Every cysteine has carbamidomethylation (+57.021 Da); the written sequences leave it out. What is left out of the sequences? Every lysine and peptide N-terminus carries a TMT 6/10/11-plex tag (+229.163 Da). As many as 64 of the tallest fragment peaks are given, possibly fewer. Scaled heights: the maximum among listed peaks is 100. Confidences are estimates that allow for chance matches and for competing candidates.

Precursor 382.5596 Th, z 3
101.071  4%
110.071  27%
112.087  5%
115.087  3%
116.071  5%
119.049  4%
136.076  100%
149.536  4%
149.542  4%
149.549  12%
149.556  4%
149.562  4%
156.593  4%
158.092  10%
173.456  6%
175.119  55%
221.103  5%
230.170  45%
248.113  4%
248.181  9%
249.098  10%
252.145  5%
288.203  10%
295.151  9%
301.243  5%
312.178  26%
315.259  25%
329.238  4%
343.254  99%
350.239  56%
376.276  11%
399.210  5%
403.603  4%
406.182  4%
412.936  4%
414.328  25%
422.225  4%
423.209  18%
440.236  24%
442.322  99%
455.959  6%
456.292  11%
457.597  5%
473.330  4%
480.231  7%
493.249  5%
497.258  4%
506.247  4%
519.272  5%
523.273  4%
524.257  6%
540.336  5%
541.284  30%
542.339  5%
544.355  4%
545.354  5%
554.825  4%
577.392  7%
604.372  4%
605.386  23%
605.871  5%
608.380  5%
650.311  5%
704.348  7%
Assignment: LVYTQHR (99%)
Modifications: only the fixed ones
Molecular formula: C49[13C]4H85N14[15N]O13
Calculated monoisotopic mass: 1144.6556 Da
Intensity explained: 71%
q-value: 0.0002
Source protein: WD repeat-containing protein 81 (WDR81, Q562E7)
Location: 1691-1697
Protein's organism: Homo sapiens
Stretches of unproven order: none
Peak identities: 175.119 [y1], 312.178 [y2], 156.593 [y2^2], 440.236 [y3], 541.284 [y4], 704.348 [y5], 343.254 [b1], 442.322 [b2], 605.386 [b3], 158.092 [y1-NH3], 295.151 [y2-NH3], 422.225 [y3-H2O], 423.209 [y3-NH3], 523.273 [y4-H2O], 524.257 [y4-NH3], 315.259 [a1], 414.328 [a2], 577.392 [a3], 101.071 [Imm-Q], 110.071 [Imm-H], 112.087 [Imm-R-NH3], 136.076 [Imm-Y], 230.170 [whole tag]

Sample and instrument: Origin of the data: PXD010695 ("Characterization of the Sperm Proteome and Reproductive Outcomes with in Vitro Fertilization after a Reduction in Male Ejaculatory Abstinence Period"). Sample source (organism): Homo sapiens. Experimental condition: material: sperm from semen; clinical group: normal. The proteins were cleaved with trypsin. Measured on Orbitrap Fusion (HCD).